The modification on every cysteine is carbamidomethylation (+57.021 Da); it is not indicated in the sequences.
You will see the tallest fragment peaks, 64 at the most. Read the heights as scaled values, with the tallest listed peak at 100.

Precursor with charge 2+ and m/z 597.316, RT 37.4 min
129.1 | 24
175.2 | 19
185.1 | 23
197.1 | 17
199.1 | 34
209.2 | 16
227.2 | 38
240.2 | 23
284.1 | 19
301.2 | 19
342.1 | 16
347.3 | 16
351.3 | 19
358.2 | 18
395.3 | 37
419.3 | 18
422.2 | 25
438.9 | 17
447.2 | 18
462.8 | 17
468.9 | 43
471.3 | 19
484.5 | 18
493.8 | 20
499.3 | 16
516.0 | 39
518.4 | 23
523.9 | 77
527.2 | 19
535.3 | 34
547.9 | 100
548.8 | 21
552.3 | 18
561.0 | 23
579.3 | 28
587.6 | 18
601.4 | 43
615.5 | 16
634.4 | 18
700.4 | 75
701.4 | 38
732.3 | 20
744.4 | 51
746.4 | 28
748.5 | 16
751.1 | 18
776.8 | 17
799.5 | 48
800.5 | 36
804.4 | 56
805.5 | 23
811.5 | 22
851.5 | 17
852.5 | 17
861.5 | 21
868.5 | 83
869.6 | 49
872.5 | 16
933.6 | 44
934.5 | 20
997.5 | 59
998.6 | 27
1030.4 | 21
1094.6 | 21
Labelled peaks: 422.2: y3; 535.3: y4; 811.5: y6; 868.5: y7; 997.5: y8; 499.3: y8^2; 1094.6: y9; 547.9: y9^2; 197.1: b2; 129.1: y1-18; 851.5: y7-17; 1030.4: b9-17; 518.4: y4-17 or a5; 869.6: y7 isotope; 998.6: y8 isotope
Interpretation: VPEGYILM(ox)QK, almost certain
Formula: C54H88N12O16S
Explained intensity: 29%
Bond coverage: 6 of 9
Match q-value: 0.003
Stretches of unproven order: Y5-I6, M8-K10

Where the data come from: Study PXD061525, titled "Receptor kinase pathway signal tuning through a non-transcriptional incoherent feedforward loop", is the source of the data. The specimen is from Arabidopsis thaliana. Anti-GFP immunoprecipitation of MAKR5-GFP, SDS-PAGE, in-gel trypsin digestion (5 lane slices for shotgun, or MAKR5 band for phospho analysis); nano-LC C18 on an Orbitrap Fusion, DDA top speed, HCD, ion-trap MS2. Recorded for this sample: treatment: CLE45 peptide; material: roots; dose: 20 nM; time: 3 h treatment; extract: anti-GFP immunoprecipitate, gel lane 15-250 kDa. Digestion enzyme: trypsin. The mass spectrometer was Orbitrap Fusion. Low-resolution MS/MS; allow 0.5 m/z on fragment masses.